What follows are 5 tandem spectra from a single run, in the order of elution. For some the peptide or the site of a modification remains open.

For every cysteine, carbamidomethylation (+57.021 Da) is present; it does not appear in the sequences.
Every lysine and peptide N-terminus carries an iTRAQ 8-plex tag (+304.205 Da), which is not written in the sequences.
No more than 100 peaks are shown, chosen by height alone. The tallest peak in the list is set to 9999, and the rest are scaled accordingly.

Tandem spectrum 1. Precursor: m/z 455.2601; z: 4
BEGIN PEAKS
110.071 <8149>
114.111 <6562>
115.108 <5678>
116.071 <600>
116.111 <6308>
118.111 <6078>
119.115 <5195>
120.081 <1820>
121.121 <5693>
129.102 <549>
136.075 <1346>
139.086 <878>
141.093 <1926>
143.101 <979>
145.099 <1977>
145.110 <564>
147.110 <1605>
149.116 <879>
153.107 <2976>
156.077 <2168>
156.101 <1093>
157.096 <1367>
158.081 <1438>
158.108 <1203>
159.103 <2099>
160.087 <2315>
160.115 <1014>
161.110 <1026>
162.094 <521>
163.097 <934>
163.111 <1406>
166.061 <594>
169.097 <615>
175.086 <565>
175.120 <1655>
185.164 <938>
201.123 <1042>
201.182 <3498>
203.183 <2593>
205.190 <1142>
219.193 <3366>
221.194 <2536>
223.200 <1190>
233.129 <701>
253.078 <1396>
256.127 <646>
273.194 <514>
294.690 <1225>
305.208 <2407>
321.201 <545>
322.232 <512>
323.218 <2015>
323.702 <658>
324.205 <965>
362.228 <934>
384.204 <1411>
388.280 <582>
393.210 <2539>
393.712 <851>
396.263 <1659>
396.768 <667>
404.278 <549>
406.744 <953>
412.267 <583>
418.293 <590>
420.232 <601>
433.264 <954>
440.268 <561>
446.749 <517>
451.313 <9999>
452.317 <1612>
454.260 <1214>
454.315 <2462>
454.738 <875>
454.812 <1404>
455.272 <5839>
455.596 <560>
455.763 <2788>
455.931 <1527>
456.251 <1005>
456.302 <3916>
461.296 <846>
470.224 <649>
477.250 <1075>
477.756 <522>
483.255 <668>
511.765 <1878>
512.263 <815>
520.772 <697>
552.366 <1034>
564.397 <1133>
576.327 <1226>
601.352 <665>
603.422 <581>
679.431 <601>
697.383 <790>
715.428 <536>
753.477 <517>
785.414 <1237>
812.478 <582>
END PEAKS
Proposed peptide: QHSQPASVDLK
Assignment confidence: very strong
PTMs: only the fixed ones
Theoretical neutral mass: 1817.0257 Da
Bonds covered: 7 of 10
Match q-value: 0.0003
Fragment annotation: 451.313 y1 | 564.397 y2 | 679.431 y3 | 433.264 b1 | 785.414 b4 | 393.210 b4²⁺ | 477.250 b6²⁺ | 520.772 b7²⁺ | 384.204 b4-H2O²⁺ | 511.765 b7-H2O²⁺ | 256.127 int. PAS | 470.224 int. PASVD | 110.071 Imm-H | 305.208 intact tag | 114.111 tag reporter | 115.108 tag reporter | 116.111 tag reporter | 118.111 tag reporter | 119.115 tag reporter | 121.121 tag reporter | 393.712 b4²⁺ isotope | 452.317 y1 isotope | 477.756 b6²⁺ isotope | 512.263 b7-H2O²⁺ isotope

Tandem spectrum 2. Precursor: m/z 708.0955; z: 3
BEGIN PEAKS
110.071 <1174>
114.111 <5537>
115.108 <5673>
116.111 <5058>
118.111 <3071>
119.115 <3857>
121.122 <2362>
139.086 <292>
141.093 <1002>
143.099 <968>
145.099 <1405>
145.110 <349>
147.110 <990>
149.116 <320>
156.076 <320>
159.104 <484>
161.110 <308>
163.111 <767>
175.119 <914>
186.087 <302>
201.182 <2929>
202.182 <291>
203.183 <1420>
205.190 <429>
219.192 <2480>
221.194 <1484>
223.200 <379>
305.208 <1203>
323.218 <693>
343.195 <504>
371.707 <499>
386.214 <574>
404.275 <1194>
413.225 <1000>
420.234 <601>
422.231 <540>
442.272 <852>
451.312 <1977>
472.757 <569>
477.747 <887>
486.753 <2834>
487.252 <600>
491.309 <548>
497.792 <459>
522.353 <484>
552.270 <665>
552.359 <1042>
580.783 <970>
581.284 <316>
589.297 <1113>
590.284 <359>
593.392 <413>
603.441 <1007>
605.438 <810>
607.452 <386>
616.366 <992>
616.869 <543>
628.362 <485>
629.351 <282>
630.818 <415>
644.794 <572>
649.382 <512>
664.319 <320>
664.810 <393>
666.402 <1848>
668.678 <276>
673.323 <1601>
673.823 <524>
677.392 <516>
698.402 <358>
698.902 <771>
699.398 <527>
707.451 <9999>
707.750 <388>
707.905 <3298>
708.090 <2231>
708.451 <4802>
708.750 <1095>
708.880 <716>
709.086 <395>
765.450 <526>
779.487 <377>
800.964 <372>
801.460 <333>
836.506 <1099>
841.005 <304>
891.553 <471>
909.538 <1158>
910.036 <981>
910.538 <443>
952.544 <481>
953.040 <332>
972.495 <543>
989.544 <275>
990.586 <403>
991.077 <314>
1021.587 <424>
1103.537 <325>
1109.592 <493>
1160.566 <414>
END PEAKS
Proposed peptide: HLKEDGIQAAK
Assignment confidence: strong
PTMs: only the fixed ones
Theoretical neutral mass: 2121.2674 Da
Bonds covered: 5 of 10
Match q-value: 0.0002
Fragment annotation: 451.312 y1 | 522.353 y2 | 593.392 y3 | 891.553 y6 | 841.005 y10²⁺ | 442.272 b1 | 616.366 b5²⁺ | 765.450 b8²⁺ | 800.964 b9²⁺ | 989.544 y7-NH3 | 708.090 parent³⁺ | 110.071 Imm-H | 114.111 tag reporter | 115.108 tag reporter | 116.111 tag reporter | 118.111 tag reporter | 119.115 tag reporter | 121.122 tag reporter | 616.869 b5²⁺ isotope | 801.460 b9²⁺ isotope

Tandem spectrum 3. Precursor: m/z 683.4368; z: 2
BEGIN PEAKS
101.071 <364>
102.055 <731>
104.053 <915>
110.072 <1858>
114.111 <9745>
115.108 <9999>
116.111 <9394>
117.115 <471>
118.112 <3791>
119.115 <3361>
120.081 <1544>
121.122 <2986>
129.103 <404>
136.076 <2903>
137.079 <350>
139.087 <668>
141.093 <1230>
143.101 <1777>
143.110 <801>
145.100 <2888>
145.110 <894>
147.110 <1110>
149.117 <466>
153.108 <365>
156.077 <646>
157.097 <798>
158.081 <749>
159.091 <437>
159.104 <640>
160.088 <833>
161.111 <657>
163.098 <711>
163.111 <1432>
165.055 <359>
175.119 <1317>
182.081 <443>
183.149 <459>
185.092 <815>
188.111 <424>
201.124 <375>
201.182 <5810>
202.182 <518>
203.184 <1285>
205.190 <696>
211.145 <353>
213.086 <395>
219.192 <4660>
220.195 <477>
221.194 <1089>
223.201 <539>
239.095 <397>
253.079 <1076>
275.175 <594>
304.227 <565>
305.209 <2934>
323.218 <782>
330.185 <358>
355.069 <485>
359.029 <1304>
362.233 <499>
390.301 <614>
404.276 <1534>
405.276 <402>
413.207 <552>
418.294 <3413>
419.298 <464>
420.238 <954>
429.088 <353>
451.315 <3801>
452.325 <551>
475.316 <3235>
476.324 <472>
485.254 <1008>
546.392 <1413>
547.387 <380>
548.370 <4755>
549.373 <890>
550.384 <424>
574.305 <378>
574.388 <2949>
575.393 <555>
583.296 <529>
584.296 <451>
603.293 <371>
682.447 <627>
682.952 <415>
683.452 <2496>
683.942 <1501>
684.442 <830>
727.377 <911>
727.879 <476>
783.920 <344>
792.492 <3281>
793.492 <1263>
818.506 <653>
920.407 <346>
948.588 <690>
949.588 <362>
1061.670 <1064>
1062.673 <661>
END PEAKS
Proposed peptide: IGVPFPK
Assignment confidence: moderate
Fragment annotation: 451.315 y1 | 548.370 y2 | 792.492 y4 | 948.588 y6 | 418.294 b1 | 475.316 b2 | 574.388 b3 | 818.506 b5 | 390.301 a1 | 546.392 a3 | 305.209 intact tag | 114.111 tag reporter | 115.108 tag reporter | 116.111 tag reporter | 117.115 tag reporter | 118.112 tag reporter | 119.115 tag reporter | 121.122 tag reporter | 419.298 b1 isotope | 476.324 b2 isotope | 549.373 y2 isotope | 575.393 b3 isotope | 793.492 y4 isotope | 949.588 y6 isotope

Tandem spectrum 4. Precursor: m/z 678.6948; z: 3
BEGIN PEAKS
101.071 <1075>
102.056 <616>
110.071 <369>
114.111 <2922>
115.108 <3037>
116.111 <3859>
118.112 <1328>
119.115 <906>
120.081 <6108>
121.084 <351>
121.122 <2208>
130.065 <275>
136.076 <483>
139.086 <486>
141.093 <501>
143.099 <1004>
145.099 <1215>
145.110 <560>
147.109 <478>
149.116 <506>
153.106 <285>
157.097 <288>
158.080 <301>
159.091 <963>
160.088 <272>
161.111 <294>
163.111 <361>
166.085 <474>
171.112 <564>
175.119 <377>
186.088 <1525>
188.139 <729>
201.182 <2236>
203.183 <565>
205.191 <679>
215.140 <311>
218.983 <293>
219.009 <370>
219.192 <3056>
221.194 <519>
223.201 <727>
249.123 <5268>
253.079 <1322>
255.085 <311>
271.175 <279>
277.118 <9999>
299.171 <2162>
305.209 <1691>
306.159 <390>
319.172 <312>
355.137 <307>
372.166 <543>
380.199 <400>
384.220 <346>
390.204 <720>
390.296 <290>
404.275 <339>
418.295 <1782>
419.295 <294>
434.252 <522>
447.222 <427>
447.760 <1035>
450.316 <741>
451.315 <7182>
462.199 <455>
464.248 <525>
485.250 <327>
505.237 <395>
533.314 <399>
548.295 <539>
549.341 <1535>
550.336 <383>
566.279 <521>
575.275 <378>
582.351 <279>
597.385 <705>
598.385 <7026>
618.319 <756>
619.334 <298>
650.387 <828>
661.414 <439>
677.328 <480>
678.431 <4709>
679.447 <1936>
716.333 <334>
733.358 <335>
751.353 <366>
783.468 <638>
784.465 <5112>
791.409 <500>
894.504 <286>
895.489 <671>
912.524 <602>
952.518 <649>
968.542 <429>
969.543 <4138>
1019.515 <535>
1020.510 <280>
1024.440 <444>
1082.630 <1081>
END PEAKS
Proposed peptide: EVEELDLGNIIADSGR
Assignment confidence: strong
PTMs: only the fixed ones
Theoretical neutral mass: 2033.0584 Da
Bonds covered: 8 of 15
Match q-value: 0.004
Fragment annotation: 175.119 y1 | 319.172 y3 | 160.088 y3²⁺ | 505.237 y5 | 618.319 y6 | 434.252 b1 | 533.314 b2 | 791.409 b4 | 1019.515 b6 | 102.056 Imm-E | 305.209 intact tag | 114.111 tag reporter | 115.108 tag reporter | 116.111 tag reporter | 118.112 tag reporter | 119.115 tag reporter | 121.122 tag reporter | 1020.510 b6 isotope

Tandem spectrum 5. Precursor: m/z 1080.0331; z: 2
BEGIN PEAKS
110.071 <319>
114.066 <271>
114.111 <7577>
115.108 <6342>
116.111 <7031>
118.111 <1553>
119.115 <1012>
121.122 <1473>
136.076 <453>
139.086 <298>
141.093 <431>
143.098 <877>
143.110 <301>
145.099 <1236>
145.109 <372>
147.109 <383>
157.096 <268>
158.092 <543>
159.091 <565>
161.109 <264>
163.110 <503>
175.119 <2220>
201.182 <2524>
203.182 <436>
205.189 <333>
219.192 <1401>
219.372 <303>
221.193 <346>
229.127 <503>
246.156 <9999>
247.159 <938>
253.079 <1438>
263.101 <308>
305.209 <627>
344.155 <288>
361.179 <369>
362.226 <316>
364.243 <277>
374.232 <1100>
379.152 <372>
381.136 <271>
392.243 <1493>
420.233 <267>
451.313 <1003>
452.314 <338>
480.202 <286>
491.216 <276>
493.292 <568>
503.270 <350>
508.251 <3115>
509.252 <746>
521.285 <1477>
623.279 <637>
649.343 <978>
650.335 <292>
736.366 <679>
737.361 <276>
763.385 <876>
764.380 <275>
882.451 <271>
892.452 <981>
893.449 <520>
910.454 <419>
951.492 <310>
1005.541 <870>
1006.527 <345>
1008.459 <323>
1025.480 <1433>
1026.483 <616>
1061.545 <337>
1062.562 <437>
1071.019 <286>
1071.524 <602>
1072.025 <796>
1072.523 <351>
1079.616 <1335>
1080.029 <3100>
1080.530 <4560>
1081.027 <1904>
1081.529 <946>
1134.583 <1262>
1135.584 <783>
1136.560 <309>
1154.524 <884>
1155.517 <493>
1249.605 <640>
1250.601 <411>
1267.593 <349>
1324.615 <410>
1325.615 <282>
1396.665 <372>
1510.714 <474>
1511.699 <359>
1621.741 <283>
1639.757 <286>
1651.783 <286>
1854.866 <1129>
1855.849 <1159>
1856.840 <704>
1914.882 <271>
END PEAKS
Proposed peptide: SEQNFDELGVLDFDAR
Assignment confidence: very strong
PTMs: only the fixed ones
Theoretical neutral mass: 2158.0485 Da
Bonds covered: 15 of 15
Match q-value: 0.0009
Fragment annotation: 175.119 y1 | 246.156 y2 | 361.179 y3 | 508.251 y4 | 623.279 y5 | 736.366 y6 | 892.452 y8 | 1005.541 y9 | 503.270 y9²⁺ | 1134.583 y10 | 1249.605 y11 | 1396.665 y12 | 1510.714 y13 | 392.243 b1 | 521.285 b2 | 649.343 b3 | 763.385 b4 | 910.454 b5 | 1025.480 b6 | 1154.524 b7 | 1267.593 b8 | 1324.615 b9 | 1651.783 b12 | 158.092 y1-NH3 | 229.127 y2-NH3 | 344.155 y3-NH3 | 491.216 y4-NH3 | 1621.741 y14-NH3 | 1008.459 b6-NH3 | 364.243 a1 | 493.292 a2 | 1071.019 parent-H2O²⁺ | 1071.524 parent-NH3²⁺ | 1080.029 parent²⁺ | 157.096 int. GV | 263.101 int. FD | 305.209 intact tag | 114.111 tag reporter | 115.108 tag reporter | 116.111 tag reporter | 118.111 tag reporter | 119.115 tag reporter | 121.122 tag reporter | 247.159 y2 isotope | 509.252 y4 isotope | 893.449 y8 isotope | 1026.483 b6 isotope | 1072.025 parent-NH3²⁺ isotope | 1072.523 parent-NH3²⁺ 2nd isotope | 1080.530 parent²⁺ isotope | 1081.027 parent²⁺ 2nd isotope | 1081.529 parent²⁺ 3rd isotope | 1135.584 y10 isotope | 1155.517 b7 isotope | 1250.601 y11 isotope | 1325.615 b9 isotope

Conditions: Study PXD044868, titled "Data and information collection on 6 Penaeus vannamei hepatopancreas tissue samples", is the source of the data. The material is from Penaeus vannamei. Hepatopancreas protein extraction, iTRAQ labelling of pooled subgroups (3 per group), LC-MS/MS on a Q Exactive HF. Recorded for this sample: material: hepatopancreas; treatment: white spot syndrome virus infection; time: 12 h post infection. The sample was digested using trypsin. Mass spectrometer used: Q Exactive HF.